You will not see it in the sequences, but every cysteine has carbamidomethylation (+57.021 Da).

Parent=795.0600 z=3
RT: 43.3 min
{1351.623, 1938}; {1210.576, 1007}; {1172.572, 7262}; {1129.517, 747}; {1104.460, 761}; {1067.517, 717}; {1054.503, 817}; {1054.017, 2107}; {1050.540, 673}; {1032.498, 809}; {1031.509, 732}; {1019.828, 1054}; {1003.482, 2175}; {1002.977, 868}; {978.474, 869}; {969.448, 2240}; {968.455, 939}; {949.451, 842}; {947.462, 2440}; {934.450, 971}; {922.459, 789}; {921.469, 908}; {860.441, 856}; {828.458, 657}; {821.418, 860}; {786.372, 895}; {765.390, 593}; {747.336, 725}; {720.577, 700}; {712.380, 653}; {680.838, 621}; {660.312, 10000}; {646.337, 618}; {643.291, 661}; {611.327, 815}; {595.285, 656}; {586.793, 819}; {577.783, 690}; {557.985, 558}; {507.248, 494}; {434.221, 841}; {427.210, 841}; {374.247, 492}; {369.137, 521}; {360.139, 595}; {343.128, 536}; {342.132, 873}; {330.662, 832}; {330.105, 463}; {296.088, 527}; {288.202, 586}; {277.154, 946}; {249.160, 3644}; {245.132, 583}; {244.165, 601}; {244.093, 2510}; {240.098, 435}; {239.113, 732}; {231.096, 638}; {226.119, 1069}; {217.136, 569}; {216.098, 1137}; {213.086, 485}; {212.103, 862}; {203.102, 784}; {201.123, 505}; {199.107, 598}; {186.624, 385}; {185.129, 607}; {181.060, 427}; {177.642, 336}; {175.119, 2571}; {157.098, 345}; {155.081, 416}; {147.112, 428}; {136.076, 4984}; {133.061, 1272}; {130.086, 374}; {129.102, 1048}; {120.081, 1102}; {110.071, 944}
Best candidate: LYTEEAFDKLPQSTVPEMQR with an M+1 precursor [good]
Molecular formula: C105H164N26O35S
Intensity explained: 53%
Backbone bonds with an ion: 9 of 19
Protein match: Probable ATP-dependent RNA helicase DHX35 (DHX35, Q9H5Z1)
Taxon: Homo sapiens
Residues the ladder does not order: L1-Y2, E5-L10, P11-Q12, T14-V15, P16-E17, M18-Q19
Assigned peaks:
- y5, 660.31
- y10, 1172.57
- imm(Y), 136.08
- a2, 249.16
- y1, 175.12
- y8, 947.46
- y17++ iso1, 1003.48
- internal QS, 216.10
- imm(F), 120.08
- internal PQ, 226.12
- b10, 1210.58
- b2, 277.15
- internal TEE-H2O, 342.13
- y17++, 1002.98
- y7, 860.44
- y3, 434.22
- y5++, 330.66
- y10++, 586.79
- internal TE-CO, 203.10
- b18-H2O++, 1031.51
- y10-H2O++, 577.78
- y5-NH3, 643.29
- internal TE, 231.10
- internal TEE, 360.14
- internal TV, 201.12
- b4, 507.25
- internal TE-H2O, 213.09

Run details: This sample is of Homo sapiens origin. Protease used: trypsin. For these spectra the fragmentation method was HCD.